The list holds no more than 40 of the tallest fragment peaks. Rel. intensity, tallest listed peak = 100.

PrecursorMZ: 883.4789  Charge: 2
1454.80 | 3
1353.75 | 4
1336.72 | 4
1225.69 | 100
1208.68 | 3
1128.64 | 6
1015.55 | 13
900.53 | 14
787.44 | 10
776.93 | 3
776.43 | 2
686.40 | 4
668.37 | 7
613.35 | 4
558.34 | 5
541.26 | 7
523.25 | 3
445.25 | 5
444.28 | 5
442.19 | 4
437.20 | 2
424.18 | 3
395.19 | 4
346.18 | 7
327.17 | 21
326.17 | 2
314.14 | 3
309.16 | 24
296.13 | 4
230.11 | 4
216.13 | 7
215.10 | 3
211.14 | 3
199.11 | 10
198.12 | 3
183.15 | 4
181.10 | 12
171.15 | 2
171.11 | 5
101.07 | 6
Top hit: VDPTQPIDLTQLVNGR
Conf.: confident
Modifications: none; Chemical formula: C76H128N22O26; Calculated monoisotopic mass: 1764.9370 Da; Intensity explained: 93%; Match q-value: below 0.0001; Protein: Large ribosomal subunit protein uL15m (Mrpl15, Q9CPR5); Protein's organism: Mus musculus; Neutral mass: 1764.943 Da
Fragment ions: 101.07 -> imm Q | 171.11 -> internal-PT-28 | 181.10 -> internal-PT-18 | 183.15 -> internal-PI-28 | 199.11 -> internal-PT | 211.14 -> internal-PI | 215.10 -> b2 | 230.11 -> internal-TQ | 296.13 -> internal-DPT-18 | 309.16 -> internal-PTQ-18 | 314.14 -> internal-DPT | 326.17 -> internal-PID | 327.17 -> internal-PTQ | 346.18 -> y3 | 395.19 -> b4-18 | 442.19 -> internal-DPTQ | 445.25 -> y4 | 523.25 -> b5-18 | 541.26 -> b5 | 558.34 -> y5 | 613.35 -> y11^2 | 668.37 -> y12-18^2 | 686.40 -> y6 | 776.43 -> y14^2 | 776.93 -> y14^2+i | 787.44 -> y7 | 900.53 -> y8 | 1015.55 -> y9 | 1128.64 -> y10 | 1208.68 -> y11-17 | 1225.69 -> y11 | 1336.72 -> y12-17 | 1353.75 -> y12 | 1454.80 -> y13

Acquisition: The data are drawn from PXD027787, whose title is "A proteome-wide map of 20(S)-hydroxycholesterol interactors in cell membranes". The sample derives from Mus musculus. Sample details: strain: NIH3T3; material: cell lysate; extract: biotinylated 20(S)-hydroxycholesterol probe pulldown. The protease used was trypsin. MS2 fragmentation method: HCD.